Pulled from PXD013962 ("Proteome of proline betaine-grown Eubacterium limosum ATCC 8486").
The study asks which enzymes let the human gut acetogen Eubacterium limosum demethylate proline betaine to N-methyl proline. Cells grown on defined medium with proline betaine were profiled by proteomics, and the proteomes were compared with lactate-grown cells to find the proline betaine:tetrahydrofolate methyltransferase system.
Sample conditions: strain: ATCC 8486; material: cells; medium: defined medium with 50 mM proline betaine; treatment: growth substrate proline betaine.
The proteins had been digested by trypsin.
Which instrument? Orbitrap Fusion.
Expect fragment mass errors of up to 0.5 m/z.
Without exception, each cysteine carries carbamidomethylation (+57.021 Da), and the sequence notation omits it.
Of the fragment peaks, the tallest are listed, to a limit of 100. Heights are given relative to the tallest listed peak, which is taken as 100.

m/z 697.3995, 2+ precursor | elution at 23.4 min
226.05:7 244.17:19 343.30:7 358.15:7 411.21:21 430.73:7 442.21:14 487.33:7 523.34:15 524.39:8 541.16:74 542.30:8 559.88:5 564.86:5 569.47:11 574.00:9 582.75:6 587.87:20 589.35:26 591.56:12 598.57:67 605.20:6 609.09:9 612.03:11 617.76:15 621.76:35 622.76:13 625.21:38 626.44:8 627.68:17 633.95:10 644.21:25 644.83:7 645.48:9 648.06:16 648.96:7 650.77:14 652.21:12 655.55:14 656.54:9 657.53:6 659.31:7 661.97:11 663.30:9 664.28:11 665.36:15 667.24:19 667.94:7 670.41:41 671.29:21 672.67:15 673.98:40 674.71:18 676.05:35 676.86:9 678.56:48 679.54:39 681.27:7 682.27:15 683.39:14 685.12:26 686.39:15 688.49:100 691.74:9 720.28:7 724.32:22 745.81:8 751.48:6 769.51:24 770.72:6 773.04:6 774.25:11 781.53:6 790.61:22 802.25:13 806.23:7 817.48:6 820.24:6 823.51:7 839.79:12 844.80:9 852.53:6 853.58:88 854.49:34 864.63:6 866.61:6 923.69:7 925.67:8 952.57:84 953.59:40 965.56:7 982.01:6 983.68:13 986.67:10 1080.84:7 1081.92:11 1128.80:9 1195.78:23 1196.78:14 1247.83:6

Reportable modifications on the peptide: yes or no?
Modifications to report: none.

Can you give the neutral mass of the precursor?
1392.784 Da. Working: subtract the proton mass 1.00728 from the m/z, then multiply by 2.

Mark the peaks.
mz,ion
411.21,y3+
625.21,y5+
724.32,y6+
853.58,y7+
952.57,y8+
1080.84,y9+
1195.78,y10+
598.57,y10++
648.06,y11++
442.21,b4+
670.41,b6+
769.51,b7+
983.68,b9+
1247.83,b11+
523.34,b5-H2O+
751.48,b7-H2O+
852.53,b8-H2O+
965.56,b9-H2O+
1128.80,b10-H2O+
541.16,y9++ or b5+
688.49,p-H2O++
671.29,b6+ isotope
854.49,y7+ isotope
953.59,y8+ isotope
1196.78,y10+ isotope

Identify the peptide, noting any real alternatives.
VVDKVEVTIYTK
ID confidence: confident, 99%
Competing matches: none in contention